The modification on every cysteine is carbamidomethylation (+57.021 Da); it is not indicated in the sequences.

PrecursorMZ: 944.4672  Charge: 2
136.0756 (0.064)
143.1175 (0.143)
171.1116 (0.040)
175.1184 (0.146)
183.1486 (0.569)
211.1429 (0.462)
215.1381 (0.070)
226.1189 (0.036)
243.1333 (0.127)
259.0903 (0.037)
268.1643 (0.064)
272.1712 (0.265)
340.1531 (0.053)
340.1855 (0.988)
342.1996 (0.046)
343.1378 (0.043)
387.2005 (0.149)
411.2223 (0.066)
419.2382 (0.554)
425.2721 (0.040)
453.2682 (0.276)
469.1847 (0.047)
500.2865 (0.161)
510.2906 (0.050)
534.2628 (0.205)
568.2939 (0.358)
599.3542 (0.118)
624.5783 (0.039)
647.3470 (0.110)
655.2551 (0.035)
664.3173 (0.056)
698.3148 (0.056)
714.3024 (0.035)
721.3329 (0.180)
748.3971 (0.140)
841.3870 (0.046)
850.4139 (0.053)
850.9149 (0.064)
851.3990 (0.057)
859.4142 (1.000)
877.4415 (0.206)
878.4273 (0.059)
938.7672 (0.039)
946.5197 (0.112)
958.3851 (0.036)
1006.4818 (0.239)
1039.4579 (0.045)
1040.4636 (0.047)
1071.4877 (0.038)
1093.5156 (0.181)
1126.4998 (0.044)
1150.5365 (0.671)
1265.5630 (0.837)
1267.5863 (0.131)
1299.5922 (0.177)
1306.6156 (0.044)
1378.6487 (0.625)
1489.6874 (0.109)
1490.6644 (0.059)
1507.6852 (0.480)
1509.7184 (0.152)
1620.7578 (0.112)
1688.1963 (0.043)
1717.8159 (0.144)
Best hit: AVPLEIDGSEETLDFPR
Assignment confidence: 0.99
Theoretical neutral mass: 1886.9262 Da; Matched intensity: 80%; Protein: RRP12-like protein (RRP12, Q5JTH9); Protein positions: 550-566; Protein's organism: Homo sapiens; Order not fixed by the main ion series: A1-V2
Peaks accounted for: y15 2+ (859.4142), internal PLE (340.1855), y11 (1265.5630), y10 (1150.5365), y12 (1378.6487), internal PL-CO (183.1486), y3 (419.2382), y13 (1507.6852), internal PL (211.1429), internal PLEID (568.2939), internal PLEI (453.2682), y2 (272.1712), y8 (1006.4818), y7 (877.4415), y4 (534.2628), y9 (1093.5156), y1 (175.1184), y15 (1717.8159), a2 (143.1175), y6 (748.3971), internal LE (243.1333), y14 (1620.7578), y5 (647.3470), y13-H2O (1489.6874), internal TL (215.1381), b3 (268.1643), y15-H2O 2+ M+1 (850.9149), y13-NH3 (1490.6644), y15-H2O 2+ (850.4139), b5 (510.2906), b2 (171.1116), internal EE (259.0903)

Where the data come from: Taxonomy: Homo sapiens. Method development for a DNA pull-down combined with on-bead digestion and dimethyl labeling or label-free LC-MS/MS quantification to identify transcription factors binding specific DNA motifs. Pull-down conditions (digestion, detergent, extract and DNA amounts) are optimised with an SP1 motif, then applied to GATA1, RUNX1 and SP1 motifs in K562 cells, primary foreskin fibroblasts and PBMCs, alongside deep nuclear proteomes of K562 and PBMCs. Conditions of this sample: strain: K562; treatment: none (nuclear proteome); extract: nuclear extract, FASP digest; method: label-free, UPS2 spike-in. Frag. method: HCD.